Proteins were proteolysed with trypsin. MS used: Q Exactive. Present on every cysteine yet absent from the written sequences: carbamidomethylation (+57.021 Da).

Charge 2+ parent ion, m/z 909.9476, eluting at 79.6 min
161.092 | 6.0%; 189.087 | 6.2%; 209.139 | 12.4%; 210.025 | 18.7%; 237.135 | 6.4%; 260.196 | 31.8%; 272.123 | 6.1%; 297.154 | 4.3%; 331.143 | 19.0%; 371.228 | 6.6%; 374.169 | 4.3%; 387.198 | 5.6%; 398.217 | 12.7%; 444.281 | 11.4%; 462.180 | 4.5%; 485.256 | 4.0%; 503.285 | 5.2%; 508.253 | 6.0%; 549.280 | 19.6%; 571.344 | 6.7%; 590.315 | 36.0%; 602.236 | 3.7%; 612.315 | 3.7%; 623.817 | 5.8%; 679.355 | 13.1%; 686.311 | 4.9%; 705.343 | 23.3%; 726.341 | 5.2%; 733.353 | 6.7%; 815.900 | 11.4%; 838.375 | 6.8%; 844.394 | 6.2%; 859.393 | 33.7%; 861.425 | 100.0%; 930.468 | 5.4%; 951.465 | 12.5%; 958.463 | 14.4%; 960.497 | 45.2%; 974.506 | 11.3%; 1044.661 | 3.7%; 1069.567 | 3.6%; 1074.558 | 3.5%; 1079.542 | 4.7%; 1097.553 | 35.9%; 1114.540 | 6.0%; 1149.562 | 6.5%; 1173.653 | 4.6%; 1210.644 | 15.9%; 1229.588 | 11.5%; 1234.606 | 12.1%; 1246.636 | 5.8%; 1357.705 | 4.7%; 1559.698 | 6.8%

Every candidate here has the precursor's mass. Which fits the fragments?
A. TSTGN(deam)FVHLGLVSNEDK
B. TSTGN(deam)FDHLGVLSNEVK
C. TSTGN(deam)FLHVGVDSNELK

C; TSTGN(deam)FLHVGVDSNELK. b and y ions matched: 10 for A, 6 for B and 20 for C.

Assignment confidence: near certain, 98%
Labelled peaks: {"a2": 161.092, "b2": 189.087, "internal HV-CO": 209.139, "internal HV": 237.135, "y2": 260.196, "b3-H2O": 272.123, "y3-H2O": 371.228, "internal FLH": 398.217, "b5": 462.180, "y4": 503.285, "b10^2+": 508.253, "y10^2+": 549.280, "y5": 590.315, "y12^2+": 679.355, "y6": 705.343, "y15^2+": 815.900, "y8-NH3": 844.394, "b8": 859.393, "y8": 861.425, "a9": 930.468, "b9": 958.463, "y9": 960.497, "y10-H2O": 1079.542, "y10": 1097.553, "b11": 1114.540, "y11": 1210.644, "b12": 1229.588, "y12": 1357.705, "b15": 1559.698}